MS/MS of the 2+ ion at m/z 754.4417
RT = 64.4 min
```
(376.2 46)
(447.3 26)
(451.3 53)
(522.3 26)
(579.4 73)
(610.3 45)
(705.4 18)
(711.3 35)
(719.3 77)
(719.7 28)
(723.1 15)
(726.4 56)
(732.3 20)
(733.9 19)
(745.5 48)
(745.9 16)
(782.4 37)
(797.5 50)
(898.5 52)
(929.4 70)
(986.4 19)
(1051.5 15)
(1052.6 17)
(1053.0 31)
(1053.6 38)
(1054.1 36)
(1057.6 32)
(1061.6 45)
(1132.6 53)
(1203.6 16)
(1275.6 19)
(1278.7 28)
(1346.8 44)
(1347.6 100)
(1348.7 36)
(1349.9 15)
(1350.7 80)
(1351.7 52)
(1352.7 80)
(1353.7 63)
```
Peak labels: 451.3: y1 +K[TMTpro] | 522.3: y2 +A | 579.4: y3 +G | 726.4: y4 +F | 797.5: y5 +A | 898.5: y6 +T | 1061.6: y7 +Y | 1132.6: y8 +A | 376.2: b1 +[TMTpro]-A | 447.3: b2 +A | 610.3: b3 +Y | 711.3: b4 +T | 782.4: b5 +A | 929.4: b6 +F | 986.4: b7 +G | 1057.6: b8 +A | 745.5: precursor-H2O 2+
Peptide: [TMTpro]-AAYTAFGAK[TMTpro]
How sure: near certain, 99%
PTMs: a TMTpro tag on the N-terminus and a TMTpro tag on K9; Molecular formula: C58[13C]14H112N12[15N]4O18; Monoisotopic mass: 1506.8692 Da; Precursor error: -0.2 ppm; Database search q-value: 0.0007; Order not shown by the fragments: none

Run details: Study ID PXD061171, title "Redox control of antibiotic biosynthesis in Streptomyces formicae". The sample is from Streptomyces formicae. Conditions of this sample: material: whole-cell biomass; medium: SFM agar; time: 5 days growth. The digesting enzyme was trypsin. Measured on Orbitrap Eclipse (CID). Fragments were measured at unit resolution, so match them within 0.5 m/z.